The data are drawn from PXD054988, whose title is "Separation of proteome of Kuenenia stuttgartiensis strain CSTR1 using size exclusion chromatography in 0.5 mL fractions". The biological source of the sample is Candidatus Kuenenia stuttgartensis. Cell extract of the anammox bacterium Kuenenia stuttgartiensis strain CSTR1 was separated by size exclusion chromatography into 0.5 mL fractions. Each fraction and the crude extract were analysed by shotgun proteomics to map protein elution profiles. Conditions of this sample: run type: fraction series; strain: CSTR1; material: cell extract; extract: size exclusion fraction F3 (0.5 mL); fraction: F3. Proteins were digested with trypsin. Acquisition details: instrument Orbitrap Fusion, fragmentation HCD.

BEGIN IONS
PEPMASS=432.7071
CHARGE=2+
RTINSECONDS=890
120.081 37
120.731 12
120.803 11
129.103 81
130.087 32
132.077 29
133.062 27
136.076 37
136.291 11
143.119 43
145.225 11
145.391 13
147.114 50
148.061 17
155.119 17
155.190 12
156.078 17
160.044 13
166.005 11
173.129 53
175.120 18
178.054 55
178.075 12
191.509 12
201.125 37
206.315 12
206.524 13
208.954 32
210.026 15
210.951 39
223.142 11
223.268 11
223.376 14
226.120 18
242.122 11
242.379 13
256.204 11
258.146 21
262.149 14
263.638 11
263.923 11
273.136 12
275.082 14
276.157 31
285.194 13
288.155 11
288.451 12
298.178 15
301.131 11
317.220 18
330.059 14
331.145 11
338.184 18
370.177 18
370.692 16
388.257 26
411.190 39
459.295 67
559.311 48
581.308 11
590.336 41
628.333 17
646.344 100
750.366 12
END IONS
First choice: NC(+57.02)MAAGIK
Probability correct: 99%
Chemical formula: C34H61N11O11S2
Calculated mass: 863.3993 Da
Precursor error: +0.4 ppm
Share of listed intensity explained: 23%
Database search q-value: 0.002
From protein: Pre-heme d1 synthase (moaA, Q1Q045)
Position in protein: 172-179
Taxon: Kuenenia stuttgartiensis
Order not shown by the fragments: G6-I7
Matched peaks:
| m/z | ion |
|---|---|
| 147.11 | y1 |
| 317.22 | y3 |
| 388.26 | y4 |
| 459.30 | y5 |
| 590.34 | y6 |
| 750.37 | y7 |
| 275.08 | b2 |
| 129.10 | y1-18 |
| 130.09 | y1-17 |